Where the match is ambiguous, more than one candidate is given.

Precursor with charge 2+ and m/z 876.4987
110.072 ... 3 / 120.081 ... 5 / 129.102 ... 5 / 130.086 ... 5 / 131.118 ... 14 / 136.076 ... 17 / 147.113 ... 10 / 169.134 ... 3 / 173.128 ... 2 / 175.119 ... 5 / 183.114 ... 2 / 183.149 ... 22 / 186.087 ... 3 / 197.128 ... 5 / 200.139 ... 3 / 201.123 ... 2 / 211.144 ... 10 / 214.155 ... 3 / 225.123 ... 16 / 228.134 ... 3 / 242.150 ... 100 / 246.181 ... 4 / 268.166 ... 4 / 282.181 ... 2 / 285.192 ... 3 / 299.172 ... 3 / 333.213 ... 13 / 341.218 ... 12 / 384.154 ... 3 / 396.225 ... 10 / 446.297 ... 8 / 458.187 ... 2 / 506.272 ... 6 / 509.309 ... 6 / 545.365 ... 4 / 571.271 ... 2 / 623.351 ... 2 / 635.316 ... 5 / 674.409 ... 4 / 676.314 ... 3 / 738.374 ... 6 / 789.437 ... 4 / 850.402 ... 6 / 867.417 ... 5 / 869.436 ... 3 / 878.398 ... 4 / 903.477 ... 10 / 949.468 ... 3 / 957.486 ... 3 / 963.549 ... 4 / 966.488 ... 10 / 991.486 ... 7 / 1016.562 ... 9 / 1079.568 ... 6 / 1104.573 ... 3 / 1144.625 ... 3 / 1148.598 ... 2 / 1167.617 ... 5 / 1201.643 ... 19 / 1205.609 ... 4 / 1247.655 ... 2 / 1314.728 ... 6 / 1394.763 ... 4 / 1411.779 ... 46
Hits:
1. IQVPLGQLNDEVISVK: near certain, 99%
Modifications: none; Chemical formula: C78H134N20O25; Calculated monoisotopic mass: 1750.9829 Da; Error: -0.0 ppm; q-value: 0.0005; Observed mass: 1750.983 Da; Order not fixed by the main ion series: I1-Q2
Peak identities: 129.102 = y1-18; 130.086 = y1-17; 147.113 = y1; 169.134 = internal VP-28; 173.128 = internal IS-28; 183.114 = internal IS-18; 183.149 = internal PL-28; 186.087 = internal GQ; 197.128 = internal VP; 200.139 = internal QV-28; 201.123 = internal IS; 211.144 = internal PL; 214.155 = a2; 225.123 = b2-17; 228.134 = internal QV; 242.150 = b2; 246.181 = y2; 268.166 = internal PLG; 299.172 = internal LGQ; 333.213 = y3; 341.218 = b3; 396.225 = internal PLGQ; 446.297 = y4; 458.187 = internal NDEV; 509.309 = internal PLGQL; 545.365 = y5; 623.351 = internal PLGQLN; 674.409 = y6; 789.437 = y7; 903.477 = y8; 1016.562 = y9; 1144.625 = y10; 1201.643 = y11; 1314.728 = y12; 1394.763 = y13-17; 1411.779 = y13

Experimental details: Species in the dataset: Spodoptera frugiperda and Trichoplusia ni. Sample details: strain: Sf21; material: cells; extract: tryptic peptides, high pH reversed-phase prefractionated; method: MaxQuant Andromeda peak list, HCD FTMS. Peptides were produced with trypsin as the protease. The software merged each recognised isotope cluster into one peak at charge 1.